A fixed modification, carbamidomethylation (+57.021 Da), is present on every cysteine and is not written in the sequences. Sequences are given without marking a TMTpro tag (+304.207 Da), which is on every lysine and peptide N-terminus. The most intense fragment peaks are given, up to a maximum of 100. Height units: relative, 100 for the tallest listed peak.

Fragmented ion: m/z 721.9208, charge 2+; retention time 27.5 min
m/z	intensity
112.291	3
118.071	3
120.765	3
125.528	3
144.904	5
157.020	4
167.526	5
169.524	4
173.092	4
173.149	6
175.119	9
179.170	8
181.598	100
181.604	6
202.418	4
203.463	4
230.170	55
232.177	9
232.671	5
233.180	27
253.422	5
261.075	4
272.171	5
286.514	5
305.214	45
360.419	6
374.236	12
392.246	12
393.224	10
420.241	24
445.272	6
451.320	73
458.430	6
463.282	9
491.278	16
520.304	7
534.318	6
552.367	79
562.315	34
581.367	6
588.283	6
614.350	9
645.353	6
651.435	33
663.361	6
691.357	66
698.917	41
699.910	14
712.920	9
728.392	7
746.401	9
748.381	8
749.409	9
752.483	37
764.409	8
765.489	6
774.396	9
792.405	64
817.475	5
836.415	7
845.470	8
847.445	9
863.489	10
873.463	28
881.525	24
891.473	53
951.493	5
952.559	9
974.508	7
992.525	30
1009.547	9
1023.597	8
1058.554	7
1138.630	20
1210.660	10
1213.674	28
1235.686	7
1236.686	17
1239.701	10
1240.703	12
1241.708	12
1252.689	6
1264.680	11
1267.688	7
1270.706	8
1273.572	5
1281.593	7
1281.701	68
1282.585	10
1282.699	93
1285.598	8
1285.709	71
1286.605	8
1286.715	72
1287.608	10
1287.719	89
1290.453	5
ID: S(fo)AAETVTK
ID confidence: probable, 90%
Molecular formula: C50[13C]14H109N11[15N]4O21 | Precursor error: -0.2 ppm | Cleavages seen: 7 of 7 | Neutral mass: 1441.827 Da
Fragment matches: y1 +K at 451.320 | y2 +T at 552.367 | y3 +V at 651.435 | y4 +T at 752.483 | y5 +E at 881.525 | y6 +A at 952.559 | y7 +A at 1023.597 | b1 +S(fo) at 420.241 | b2 +A at 491.278 | b3 +A at 562.315 | b4 +E at 691.357 | b5 +T at 792.405 | b6 +V at 891.473 | b7 +T at 992.525 | b5-H2O at 774.396 | b6-H2O at 873.463 | b7-H2O at 974.508 | a1 at 392.246 | a2 at 463.282 | a3 at 534.318 | a4 at 663.361 | a5 at 764.409 | a6 at 863.489 | precursor-H2O²⁺ at 712.920 | whole tag at 305.214

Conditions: The analysed material came from Mus musculus. Proteins were proteolysed with trypsin. Spectra were recorded on Orbitrap Eclipse using HCD fragmentation.